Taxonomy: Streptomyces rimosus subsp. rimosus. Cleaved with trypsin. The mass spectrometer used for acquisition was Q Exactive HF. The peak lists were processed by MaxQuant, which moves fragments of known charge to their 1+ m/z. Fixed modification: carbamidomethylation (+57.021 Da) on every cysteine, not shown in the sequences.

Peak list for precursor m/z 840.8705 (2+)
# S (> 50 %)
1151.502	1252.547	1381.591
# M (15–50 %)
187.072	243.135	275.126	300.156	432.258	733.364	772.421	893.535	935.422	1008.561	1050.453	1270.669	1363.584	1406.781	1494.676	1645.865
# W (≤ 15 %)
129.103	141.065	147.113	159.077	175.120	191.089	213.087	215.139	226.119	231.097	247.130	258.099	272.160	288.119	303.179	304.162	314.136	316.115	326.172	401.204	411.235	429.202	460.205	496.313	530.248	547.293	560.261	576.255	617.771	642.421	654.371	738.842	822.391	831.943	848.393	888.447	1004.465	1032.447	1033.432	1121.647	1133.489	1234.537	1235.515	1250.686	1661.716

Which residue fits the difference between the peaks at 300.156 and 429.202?
With a residue mass of 129.043, glutamate (E) matches the gap of 129.046.

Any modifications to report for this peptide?
No.

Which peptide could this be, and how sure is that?
GEIETTDSDWDREK
Probability: 0.99

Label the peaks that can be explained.
- 129.10: y1-H2O
- 147.11: y1
- 159.08: a2
- 187.07: b2
- 213.09: internal ET-H2O
- 215.14: internal EI-CO
- 231.10: internal ET
- 243.14: internal EI
- 272.16: a3
- 300.16: b3
- 401.20: a4
- 429.20: b4
- 432.26: y3
- 530.25: b5
- 576.26: y9++
- 617.77: y10-H2O++
- 733.36: y5
- 738.84: y12-H2O++
- 848.39: y6
- 935.42: y7
- 1032.45: y8-H2O
- 1033.43: y8-NH3
- 1050.45: y8
- 1133.49: y9-H2O
- 1151.50: y9
- 1234.54: y10-H2O
- 1235.52: y10-NH3
- 1252.55: y10
- 1363.58: y11-H2O
- 1381.59: y11
- 1494.68: y12

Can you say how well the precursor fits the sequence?
We calculate m/z 840.8710, so the error is -0.6 ppm.

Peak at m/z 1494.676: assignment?
m/z 1494.676 is labelled y12, which refers to the last 12 residues (IETTDSDWDREK), charge 1+.

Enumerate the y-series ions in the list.
y1, y3, y5, y6, y7, y8, y9, y10, y11 and y12.

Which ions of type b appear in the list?
b2, b3, b4 and b5.